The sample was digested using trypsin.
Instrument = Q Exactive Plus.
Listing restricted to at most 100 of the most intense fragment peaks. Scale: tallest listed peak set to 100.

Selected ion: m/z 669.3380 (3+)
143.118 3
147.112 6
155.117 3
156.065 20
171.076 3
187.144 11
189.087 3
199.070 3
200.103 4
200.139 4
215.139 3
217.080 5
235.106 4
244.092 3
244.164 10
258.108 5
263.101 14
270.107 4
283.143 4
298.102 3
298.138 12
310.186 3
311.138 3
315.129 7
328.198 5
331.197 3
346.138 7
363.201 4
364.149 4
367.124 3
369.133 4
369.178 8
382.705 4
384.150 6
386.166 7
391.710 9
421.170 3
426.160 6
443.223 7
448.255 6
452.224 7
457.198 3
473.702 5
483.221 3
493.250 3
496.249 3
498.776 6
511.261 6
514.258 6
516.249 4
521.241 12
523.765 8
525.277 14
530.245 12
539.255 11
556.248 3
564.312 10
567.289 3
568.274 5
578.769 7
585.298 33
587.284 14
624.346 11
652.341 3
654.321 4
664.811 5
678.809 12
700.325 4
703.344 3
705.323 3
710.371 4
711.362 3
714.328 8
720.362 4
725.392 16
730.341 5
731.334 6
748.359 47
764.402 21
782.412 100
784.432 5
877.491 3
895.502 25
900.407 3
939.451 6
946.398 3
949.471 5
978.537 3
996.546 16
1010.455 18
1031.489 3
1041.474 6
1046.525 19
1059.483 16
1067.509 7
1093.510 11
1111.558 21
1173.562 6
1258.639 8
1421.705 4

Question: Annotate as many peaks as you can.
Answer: y_1 (147.112), y_2 (244.164), y_3 (331.197), y_4 (525.277), y_5 (624.346), y_6 (725.392), y_6++ (363.201), y_7 (782.412), y_7++ (391.710), y_8 (895.502), y_8++ (448.255), y_9 (996.546), y_9++ (498.776), y_11 (1258.639), y_12 (1421.705), y_17++ (939.451), b_2 (200.139), b_3 (328.198), b_4 (443.223), b_5 (514.258), b_6 (585.298), b_7 (748.359), b_9 (1010.455), y_7-H2O (764.402), y_7-H2O++ (382.705), y_8-H2O (877.491), y_9-H2O (978.537), b_3-H2O (310.186), b_5-H2O (496.249), b_6-H2O (567.289), b_6-NH3 (568.274), b_7-NH3 (731.334), a_7 (720.362), int(TL-CO) (187.144), int(DT-CO) (189.087), int(DT-H2O) (199.070), int(AQ) (200.103), int(TL) (215.139), int(DT) (217.080), int(AY) (235.106), int(QD) (244.092), int(DAA) (258.108), int(FD) (263.101), int(YF-CO) (283.143), int(YF) (311.138), int(AQD) (315.129), int(FDT-H2O) (346.138), int(FDT) (364.149), int(AQDA) (386.166), int(DAAY) (421.170), int(GTVH[Carbamidomethyl]) (452.224)

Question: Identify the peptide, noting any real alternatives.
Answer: KAQDAAYFDTLGTVH[Carbamidomethyl]SPK
Posterior probability: 90%

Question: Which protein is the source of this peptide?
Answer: Carbonic anhydrase (CA, Q945G8), residues 74 to 91; the same sequence is also encoded elsewhere (other genes: 1).